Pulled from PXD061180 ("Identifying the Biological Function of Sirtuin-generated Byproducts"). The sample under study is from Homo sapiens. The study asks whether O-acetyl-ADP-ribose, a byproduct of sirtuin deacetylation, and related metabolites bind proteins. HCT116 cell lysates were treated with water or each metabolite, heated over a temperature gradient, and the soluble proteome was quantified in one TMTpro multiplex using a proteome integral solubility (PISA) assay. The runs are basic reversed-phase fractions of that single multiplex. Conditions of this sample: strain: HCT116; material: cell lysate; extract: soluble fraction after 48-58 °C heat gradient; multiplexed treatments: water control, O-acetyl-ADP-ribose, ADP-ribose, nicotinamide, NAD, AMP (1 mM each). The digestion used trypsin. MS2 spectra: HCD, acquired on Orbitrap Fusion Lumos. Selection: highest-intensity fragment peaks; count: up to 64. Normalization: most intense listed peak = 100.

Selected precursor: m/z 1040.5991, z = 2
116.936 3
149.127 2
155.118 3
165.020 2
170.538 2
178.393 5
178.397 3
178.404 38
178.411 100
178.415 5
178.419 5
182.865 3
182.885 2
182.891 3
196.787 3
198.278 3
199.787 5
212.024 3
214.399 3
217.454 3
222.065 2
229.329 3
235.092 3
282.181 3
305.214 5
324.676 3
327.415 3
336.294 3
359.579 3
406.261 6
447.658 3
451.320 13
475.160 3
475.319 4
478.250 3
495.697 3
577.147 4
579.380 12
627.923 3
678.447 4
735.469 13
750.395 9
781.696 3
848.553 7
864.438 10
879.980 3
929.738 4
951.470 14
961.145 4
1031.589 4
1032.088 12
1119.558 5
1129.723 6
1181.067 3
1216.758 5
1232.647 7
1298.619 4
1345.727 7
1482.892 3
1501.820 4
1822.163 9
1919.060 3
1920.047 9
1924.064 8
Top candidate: [TMTpro]-TSQENSPALLGVQK[TMTpro]
Probability: 0.99
Modified residues: a TMTpro tag on the N-terminus and a TMTpro tag on K14
Calculated mass: 2079.1821 Da
Matched intensity: 33%
Source protein: Ankyrin repeat and KH domain-containing protein 1 (ANKHD1, Q8IWZ3)
Residues: 735-748
Protein's organism: Homo sapiens
Observed mass: 2079.184 Da
Order not shown by the fragments: S2-E4, P7-A8
Explained peaks: internal PAL 282.181; cleaved tag 305.214; b1 406.261; y1 451.320; y2 579.380; y3 678.447; y4 735.469; b4 750.395; y5 848.553; b5 864.438; b6 951.470; prec-H2O^2 1031.589; prec-NH3^2 1032.088; b8 1119.558; y8 1129.723; y9 1216.758; b9 1232.647; b10 1345.727; b12 1501.820